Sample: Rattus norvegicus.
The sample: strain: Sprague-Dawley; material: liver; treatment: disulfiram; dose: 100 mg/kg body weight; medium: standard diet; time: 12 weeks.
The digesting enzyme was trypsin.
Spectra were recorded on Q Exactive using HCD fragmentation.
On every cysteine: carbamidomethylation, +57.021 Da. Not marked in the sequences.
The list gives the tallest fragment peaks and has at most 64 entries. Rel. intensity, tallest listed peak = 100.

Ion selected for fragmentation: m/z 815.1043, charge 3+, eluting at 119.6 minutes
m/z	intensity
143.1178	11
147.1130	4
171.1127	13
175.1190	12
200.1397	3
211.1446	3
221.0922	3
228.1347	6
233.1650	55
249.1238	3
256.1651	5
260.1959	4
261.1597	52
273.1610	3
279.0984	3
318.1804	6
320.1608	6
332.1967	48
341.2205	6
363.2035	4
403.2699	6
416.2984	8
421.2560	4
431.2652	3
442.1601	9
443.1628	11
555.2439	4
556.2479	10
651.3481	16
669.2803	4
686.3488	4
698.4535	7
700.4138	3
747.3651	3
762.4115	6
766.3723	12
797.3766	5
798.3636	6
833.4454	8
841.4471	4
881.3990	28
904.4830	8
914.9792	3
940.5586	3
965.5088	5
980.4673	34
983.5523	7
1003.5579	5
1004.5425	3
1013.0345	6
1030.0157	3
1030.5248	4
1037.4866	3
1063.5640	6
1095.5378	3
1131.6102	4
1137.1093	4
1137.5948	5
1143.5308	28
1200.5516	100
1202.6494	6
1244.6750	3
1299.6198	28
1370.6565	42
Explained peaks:
175.12,y1
416.30,y3
762.41,y7
833.45,y8
904.48,y9
1003.56,y10
1131.61,y11
1013.03,y20^2+
1063.56,y21^2+
171.11,b2
318.18,b3
841.45,b17^2+
200.14,y3-NH3^2+
143.12,a2
What it could be:
1) VAFTGSTEVGHLIQVAAGSSN[+0.9840]LKR (85%)
2) anything else (15%)
Calculated monoisotopic mass: 2442.2867 Da
Precursor error: +1.8 ppm
Intensity explained: 14%
Bonds covered: 10 of 23
From protein: Aldehyde dehydrogenase, mitochondrial (Aldh2, P11884)
Protein positions: 260-283
Observed mass: 2442.291 Da
Order not fixed by the main ion series: V1-A2, G5-I13, G18-N21, L22-K23